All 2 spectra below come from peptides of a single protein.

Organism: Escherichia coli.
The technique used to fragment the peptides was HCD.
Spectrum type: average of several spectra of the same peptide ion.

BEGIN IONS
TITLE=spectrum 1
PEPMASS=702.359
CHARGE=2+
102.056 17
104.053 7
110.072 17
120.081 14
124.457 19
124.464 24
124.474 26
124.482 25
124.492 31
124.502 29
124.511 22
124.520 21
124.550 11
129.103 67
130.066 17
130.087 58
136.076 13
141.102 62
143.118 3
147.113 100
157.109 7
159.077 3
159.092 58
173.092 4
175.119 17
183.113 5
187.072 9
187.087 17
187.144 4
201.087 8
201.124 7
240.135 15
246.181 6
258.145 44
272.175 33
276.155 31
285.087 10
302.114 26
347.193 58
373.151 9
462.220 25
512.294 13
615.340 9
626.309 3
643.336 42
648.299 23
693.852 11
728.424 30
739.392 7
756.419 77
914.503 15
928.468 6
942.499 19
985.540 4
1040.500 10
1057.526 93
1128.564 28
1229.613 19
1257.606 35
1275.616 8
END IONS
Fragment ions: 147.113: y1; 276.155: y2; 347.193: y3; 462.220: y4; 648.299: y5; 512.294: b5; 643.336: b6; 756.419: b7; 942.499: b8; 1057.526: b9; 1128.564: b10; 1257.606: b11; 129.103: y1-H2O; 130.087: y1-NH3; 258.145: y2-H2O; 626.309: b6-NH3; 739.392: b7-NH3; 1040.500: b9-NH3; 615.340: a6; 728.424: a7; 914.503: a8; 1229.613: a11; 693.852: p-NH3++; 159.077: int(DA-CO); 173.092: int(AE-CO); 187.072: int(DA); 201.087: int(AE); 302.114: int(WD); 373.151: int(WDA); 102.056: immonium E; 104.053: immonium M; 159.092: immonium W
Best match: RIGANMIWDAEK [0.99]

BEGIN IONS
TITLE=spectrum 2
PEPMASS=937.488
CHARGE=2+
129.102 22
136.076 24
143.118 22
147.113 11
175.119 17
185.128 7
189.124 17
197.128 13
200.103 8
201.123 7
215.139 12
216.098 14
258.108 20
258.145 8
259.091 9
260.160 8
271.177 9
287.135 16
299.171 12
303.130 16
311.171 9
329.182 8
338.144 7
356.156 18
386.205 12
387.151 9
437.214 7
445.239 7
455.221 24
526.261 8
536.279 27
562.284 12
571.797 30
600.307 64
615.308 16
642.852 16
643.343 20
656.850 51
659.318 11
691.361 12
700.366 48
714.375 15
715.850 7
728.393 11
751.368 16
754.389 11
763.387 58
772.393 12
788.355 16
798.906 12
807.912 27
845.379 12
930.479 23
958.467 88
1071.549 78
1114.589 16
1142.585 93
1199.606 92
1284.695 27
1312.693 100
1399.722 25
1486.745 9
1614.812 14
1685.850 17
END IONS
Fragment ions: 189.124: y2; 260.160: y3; 562.284: y7; 659.318: b5; 788.355: b6; 845.379: b7; 958.467: b8; 1071.549: b9; 536.279: b9++; 1142.585: b10; 571.797: b10++; 1199.606: b11; 600.307: b11++; 1312.693: b12; 656.850: b12++; 1399.722: b13; 700.366: b13++; 1486.745: b14; 772.393: b15++; 1614.812: b16; 807.912: b16++; 1685.850: b17; 714.375: y9-H2O; 691.361: b13-H2O++; 763.387: b15-H2O++; 798.906: b16-H2O++; 930.479: a8; 1114.589: a10; 1284.695: a12; 185.128: int(LA); 200.103: int(GAA); 201.123: int(IS); 216.098: int(SGA); 258.145: int(GIS); 259.091: int(EE); 287.135: int(SGAA); 299.171: int(GAAV); 303.130: int(SSGA); 329.182: int(AGIS)
Best match: RLMEEEGILAGISSGAAVA [0.99]

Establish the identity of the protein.
Cysteine synthase A (cysK, P0ABK5).

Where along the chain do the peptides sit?
RIGANMIWDAEK (44-55), RLMEEEGILAGISSGAAVA (261-279).

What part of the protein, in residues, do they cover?
Of 323 residues, they cover 31 (10%).